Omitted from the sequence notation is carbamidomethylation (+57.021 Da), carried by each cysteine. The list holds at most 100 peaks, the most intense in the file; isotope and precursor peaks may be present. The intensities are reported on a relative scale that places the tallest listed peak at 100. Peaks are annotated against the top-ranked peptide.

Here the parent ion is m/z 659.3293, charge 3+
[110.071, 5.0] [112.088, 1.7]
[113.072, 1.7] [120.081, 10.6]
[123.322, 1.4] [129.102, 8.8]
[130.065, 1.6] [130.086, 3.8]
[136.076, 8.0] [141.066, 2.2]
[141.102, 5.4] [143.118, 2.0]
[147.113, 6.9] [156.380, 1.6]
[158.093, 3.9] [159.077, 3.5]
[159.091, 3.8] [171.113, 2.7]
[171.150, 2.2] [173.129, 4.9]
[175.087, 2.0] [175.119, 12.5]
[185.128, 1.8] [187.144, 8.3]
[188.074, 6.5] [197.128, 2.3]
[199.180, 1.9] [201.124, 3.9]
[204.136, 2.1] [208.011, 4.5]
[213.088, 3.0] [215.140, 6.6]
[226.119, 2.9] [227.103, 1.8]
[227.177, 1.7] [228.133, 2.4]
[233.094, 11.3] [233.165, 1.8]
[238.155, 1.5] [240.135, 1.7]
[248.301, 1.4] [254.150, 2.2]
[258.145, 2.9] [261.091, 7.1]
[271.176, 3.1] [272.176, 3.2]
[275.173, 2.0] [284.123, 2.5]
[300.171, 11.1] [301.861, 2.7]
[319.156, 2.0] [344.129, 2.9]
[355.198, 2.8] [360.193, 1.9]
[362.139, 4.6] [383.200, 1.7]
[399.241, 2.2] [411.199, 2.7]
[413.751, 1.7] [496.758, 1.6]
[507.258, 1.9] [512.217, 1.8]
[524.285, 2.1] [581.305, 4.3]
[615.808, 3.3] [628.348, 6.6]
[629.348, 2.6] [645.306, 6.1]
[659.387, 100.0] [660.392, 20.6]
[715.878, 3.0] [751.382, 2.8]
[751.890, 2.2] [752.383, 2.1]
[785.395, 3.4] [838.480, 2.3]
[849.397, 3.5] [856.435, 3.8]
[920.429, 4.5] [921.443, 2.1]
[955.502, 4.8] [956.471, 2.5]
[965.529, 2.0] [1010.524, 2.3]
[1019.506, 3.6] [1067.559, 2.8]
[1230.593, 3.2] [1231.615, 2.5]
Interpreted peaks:
* 147.113 = y1+ +K
* 275.173 = y2+ +Q
* 838.480 = y7+
* 1067.559 = y9+ +ND
* 1230.593 = y10+ +Y
* 615.808 = y10++
* 715.878 = y12++ +SL
* 751.382 = y13++ +A
* 261.091 = b2+ +ME
* 362.139 = b3+ +T
* 129.102 = y1-H2O+
* 130.086 = y1-NH3+
* 258.145 = y2-NH3+
* 344.129 = b3-H2O+
* 233.094 = a2+
* 110.071 = imm. H
* 136.076 = imm. Y
* 751.890 = y13++ isotope
Peptide: METLASLYNDHLAELQK
How sure: firm, 99%
Mods: none
Elemental formula: C86H138N22O29S
Monoisotopic mass: 1974.9721 Da
Precursor error: -3.0 ppm
Explained intensity: 19%
Bonds covered: 9 of 16
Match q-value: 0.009
Order not shown by the fragments: M1-E2, S6-L7, N9-D10, H11-L15

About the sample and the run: The protease here was trypsin. Instrument: Q Exactive, HCD.